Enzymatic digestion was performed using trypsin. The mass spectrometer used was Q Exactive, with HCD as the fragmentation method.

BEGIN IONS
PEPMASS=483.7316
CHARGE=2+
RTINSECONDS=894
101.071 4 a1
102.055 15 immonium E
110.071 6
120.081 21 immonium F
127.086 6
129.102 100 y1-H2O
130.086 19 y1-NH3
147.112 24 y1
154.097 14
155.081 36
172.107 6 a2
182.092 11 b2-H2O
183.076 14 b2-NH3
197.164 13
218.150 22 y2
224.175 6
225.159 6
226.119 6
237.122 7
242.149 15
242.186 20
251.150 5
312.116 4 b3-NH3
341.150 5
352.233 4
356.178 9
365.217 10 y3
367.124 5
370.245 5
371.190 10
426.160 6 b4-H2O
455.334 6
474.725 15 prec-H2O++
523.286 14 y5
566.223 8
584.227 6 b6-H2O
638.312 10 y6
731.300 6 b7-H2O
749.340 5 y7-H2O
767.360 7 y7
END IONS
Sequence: QAEDGTFAK
Confidence in the match: 0.99
Formula: C41H63N11O16; Mass error: +3.3 ppm; Explained intensity: 63%; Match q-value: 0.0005; Order not fixed by the main ion series: Q1-A2, G5-T6